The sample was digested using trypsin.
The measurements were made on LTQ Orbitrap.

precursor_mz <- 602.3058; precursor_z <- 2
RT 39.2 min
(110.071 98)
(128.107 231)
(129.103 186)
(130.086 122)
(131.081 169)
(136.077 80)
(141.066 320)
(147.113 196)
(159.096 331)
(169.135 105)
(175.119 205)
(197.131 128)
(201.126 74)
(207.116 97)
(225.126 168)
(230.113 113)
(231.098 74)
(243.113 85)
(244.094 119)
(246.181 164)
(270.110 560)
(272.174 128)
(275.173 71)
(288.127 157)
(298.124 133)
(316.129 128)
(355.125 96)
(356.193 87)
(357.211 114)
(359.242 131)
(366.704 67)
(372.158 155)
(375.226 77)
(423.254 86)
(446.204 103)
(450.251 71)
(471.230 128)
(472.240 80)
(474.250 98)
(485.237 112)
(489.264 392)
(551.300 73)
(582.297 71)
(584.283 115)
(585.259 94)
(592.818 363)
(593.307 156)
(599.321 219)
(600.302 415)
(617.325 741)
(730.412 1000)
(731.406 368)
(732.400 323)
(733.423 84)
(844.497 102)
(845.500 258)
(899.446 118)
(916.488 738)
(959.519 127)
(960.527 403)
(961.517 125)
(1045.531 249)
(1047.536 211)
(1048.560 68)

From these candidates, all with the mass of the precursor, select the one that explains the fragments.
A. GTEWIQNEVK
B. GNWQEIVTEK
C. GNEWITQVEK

The answer is A.

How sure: firm
Marked peaks: y1-H2O 129.103, y1-NH3 130.086, a2 131.081, b2-H2O 141.066, y1 147.113, internal TE 231.098, internal NE 244.094, y2 246.181, b3-H2O 270.110, internal EW 316.129, internal IQN 356.193, y3-H2O 357.211, y3 375.226, y4-NH3 472.240, internal IQNE 485.237, y4 489.264, y5-NH3 600.302, y5 617.325, y6 730.412, y7 916.488, y8 1045.531